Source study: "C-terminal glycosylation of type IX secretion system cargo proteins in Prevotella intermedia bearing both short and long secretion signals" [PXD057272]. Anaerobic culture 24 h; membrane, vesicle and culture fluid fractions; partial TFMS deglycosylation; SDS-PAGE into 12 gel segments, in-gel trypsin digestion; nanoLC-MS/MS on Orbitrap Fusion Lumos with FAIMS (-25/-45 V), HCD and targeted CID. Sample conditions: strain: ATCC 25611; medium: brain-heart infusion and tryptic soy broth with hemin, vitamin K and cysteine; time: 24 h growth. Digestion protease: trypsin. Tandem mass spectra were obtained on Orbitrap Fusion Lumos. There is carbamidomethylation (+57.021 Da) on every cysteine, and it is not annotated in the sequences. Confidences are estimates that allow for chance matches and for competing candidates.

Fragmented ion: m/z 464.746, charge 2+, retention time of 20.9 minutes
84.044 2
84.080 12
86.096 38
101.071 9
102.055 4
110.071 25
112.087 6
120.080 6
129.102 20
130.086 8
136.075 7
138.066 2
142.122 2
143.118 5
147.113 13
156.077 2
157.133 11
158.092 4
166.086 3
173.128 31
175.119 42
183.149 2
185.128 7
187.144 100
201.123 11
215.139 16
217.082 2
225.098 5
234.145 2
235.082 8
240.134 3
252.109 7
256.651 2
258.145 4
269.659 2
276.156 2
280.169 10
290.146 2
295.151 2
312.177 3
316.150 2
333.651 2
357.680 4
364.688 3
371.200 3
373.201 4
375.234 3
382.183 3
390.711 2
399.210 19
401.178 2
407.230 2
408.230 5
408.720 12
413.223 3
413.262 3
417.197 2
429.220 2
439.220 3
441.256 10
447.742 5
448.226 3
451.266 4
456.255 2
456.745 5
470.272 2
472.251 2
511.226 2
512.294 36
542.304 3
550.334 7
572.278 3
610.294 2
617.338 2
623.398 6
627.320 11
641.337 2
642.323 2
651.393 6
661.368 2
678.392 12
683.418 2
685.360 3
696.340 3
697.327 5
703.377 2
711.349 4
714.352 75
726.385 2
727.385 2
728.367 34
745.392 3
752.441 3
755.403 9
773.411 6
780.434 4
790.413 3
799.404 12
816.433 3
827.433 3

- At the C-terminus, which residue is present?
  Residue: lysine (K).

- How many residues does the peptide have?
  9 residues long.

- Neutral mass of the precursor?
  The calculation (m/z − 1.00728) × 2 returns 927.477 Da.

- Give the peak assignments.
  84.080  immonium K-NH3
86.096  immonium L/I
110.071  immonium H
129.102  y1-H2O
130.086  y1-NH3
147.113  y1
187.144  a2
201.123  y2-NH3
215.139  b2
357.680  y7^2
472.251  y5-H2O
610.294  b6
627.320  y6
696.340  y7-H2O
697.327  y7-NH3
714.352  y7
827.433  y8

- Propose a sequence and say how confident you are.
  TISHNGTAK
Estimated probability: 0.99

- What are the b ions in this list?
  b2 and b6.

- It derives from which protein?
  Adhesin in prevotella AdpC/ leucine-rich repeat protein (adpC, A0A0S3UJY7), residues 697 to 705; number of other genes with the same peptide: 2.

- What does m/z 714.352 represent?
  It is y7 at m/z 714.352: the last 7 residues (SHNGTAK), charge 1+.

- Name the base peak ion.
  The identity of the m/z 187.144 peak is a2: the first 2 residues (TI), charge 1+, minus CO.